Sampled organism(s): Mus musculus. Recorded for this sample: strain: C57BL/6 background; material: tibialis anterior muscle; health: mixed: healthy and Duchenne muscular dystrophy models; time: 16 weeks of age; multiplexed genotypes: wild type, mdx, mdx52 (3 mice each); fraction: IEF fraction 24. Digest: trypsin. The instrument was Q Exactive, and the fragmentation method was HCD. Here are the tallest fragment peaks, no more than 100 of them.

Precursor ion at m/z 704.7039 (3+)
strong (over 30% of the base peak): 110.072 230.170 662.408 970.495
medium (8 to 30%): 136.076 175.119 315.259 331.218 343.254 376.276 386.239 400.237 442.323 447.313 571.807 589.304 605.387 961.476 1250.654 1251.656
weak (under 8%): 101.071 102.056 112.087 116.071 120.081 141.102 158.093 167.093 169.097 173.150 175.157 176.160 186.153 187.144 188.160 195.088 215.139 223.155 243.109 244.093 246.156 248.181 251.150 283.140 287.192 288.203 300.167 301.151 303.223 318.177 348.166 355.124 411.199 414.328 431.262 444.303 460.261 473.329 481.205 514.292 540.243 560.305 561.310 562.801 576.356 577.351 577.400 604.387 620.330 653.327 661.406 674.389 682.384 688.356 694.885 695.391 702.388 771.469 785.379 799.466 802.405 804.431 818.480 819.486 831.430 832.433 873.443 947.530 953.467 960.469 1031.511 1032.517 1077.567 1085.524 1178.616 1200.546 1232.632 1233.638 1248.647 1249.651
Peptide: [+229.1629]-IVYGHLDDPANQEIE[+14.0157]R (fairly high, 90%)
PTMs: a TMT 6/10/11-plex tag on the N-terminus and methylation on E15 | Chemical formula: C90[13C]4H147N24[15N]O30 | Precursor error: +2.3 ppm | Bond coverage: 15 of 15 | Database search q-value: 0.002 | Protein match: Aconitate hydratase, mitochondrial (Aco2, Q99KI0) | Location: 69-84 | Protein's organism: Mus musculus | Order not fixed by the main ion series: none
Fragment ions: {"y1": 175.119, "y2": 318.177, "y3": 431.262, "y4": 560.305, "y5": 688.356, "y6": 802.405, "y7": 873.443, "y8": 970.495, "y9": 1085.524, "y10": 1200.546, "b1": 343.254, "b2": 442.323, "b3": 605.387, "b4": 662.408, "b5": 799.466, "b5++": 400.237, "b7++": 514.292, "b8++": 571.807, "b9++": 620.330, "y1-NH3": 158.093, "y2-H2O": 300.167, "y2-NH3": 301.151, "y6-NH3": 785.379, "y8-NH3": 953.467, "b8-H2O++": 562.801, "a1": 315.259, "a2": 414.328, "a5": 771.469, "internal PA-CO": 141.102, "internal GH-CO": 167.093, "internal PA": 169.097, "internal GH": 195.088, "internal HL-CO": 223.155, "internal NQ": 243.109, "internal HL": 251.150, "internal PAN": 283.140, "internal PANQ": 411.199, "internal HLDD": 481.205, "internal PANQE": 540.243, "internal PANQEI": 653.327, "Q immonium": 101.071, "E immonium": 102.056, "H immonium": 110.072, "R-NH3 immonium": 112.087, "Y immonium": 136.076, "whole tag": 230.170}